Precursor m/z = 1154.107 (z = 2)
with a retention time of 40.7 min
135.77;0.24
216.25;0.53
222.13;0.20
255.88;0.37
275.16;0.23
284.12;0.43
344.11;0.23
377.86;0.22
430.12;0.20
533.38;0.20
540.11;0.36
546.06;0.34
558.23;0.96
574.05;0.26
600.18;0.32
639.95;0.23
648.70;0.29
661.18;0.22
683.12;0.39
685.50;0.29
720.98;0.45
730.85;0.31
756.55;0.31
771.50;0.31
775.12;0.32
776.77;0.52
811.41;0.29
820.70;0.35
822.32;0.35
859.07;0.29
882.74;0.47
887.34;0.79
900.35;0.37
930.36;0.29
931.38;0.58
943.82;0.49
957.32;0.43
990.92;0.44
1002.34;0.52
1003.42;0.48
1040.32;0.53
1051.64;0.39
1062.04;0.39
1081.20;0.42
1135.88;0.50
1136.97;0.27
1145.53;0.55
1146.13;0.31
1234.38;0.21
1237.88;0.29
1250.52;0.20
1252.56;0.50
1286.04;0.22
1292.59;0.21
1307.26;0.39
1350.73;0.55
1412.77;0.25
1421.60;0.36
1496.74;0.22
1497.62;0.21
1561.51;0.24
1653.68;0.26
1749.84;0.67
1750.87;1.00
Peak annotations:
546.06,y6
887.34,y9 +NRA
1002.34,y10 +D
1250.52,y12 +TF
1496.74,y14 +FV
1749.84,y17 +PVG
430.12,b4
558.23,b5 +Q
811.41,b8 +PVG
1081.20,b21^2+
284.12,b3-H2O
540.11,b5-H2O
930.36,a9 or y18-H2O^2+
1497.62,y14 isotope
Peptide call: LTSKQPVGFVTFDNRAGAEAAK, 0.90
Formula: C102H163N29O32 | Monoisotopic mass: 2306.2019 Da | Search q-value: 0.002 | Neutral mass: 2306.199 Da | Order not shown by the fragments: L1-K4, P6-G8, F9-V10, T11-F12, N14-A16, G17-A21

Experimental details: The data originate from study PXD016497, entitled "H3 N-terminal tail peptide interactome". The sample was prepared from Xenopus laevis. Sample conditions: material: egg extract; extract: biotinylated H3.3 N-terminal tail peptide pull-down, streptavidin beads. Digestion of the proteins employed trypsin. Instrument and fragmentation method: Orbitrap Fusion, HCD. Expect fragment mass errors of up to 0.5 m/z.